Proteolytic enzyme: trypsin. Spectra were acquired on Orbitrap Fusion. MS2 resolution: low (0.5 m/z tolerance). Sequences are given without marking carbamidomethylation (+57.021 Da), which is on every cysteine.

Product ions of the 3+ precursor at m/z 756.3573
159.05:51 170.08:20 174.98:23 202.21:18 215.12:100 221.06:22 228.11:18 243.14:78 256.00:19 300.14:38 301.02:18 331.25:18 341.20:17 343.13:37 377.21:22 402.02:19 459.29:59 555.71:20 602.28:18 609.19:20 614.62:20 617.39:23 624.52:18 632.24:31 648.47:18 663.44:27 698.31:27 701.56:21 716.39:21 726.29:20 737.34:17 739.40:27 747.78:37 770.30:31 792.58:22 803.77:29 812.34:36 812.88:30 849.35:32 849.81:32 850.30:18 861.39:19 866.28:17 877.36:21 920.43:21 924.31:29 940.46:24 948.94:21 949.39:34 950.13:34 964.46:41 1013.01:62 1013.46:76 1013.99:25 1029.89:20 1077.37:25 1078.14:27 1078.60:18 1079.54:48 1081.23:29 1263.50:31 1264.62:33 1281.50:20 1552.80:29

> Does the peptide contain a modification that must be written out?
Yep: oxidation on W12.

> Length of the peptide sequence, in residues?
A total of 22 residues.

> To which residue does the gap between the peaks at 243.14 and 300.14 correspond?
The two peaks differ by 57.00; this matches glycine (G), residue mass 57.02.

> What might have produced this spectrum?
LEGAGSEAGTLW[Oxidation]DDGAFDGVRK (fairly high, 90%)

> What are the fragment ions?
[(215.12, "a2"), (243.14, "b2"), (300.14, "b3"), (459.29, "y4"), (698.31, "y12²⁺ or b8-NH3"), (739.40, "y13-H2O²⁺"), (792.58, "y7"), (812.34, "y15²⁺"), (849.35, "y8"), (877.36, "y16²⁺"), (920.43, "y17²⁺"), (924.31, "b19-H2O²⁺"), (949.39, "y18²⁺"), (964.46, "y9"), (1013.46, "y20²⁺"), (1077.37, "y21²⁺"), (1079.54, "y10"), (1281.50, "y11"), (1552.80, "y14")]

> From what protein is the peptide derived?
Jacalin-related lectin 34 (JAL34, O04310), residues 563 to 584; the same sequence is also encoded elsewhere (other genes: 3).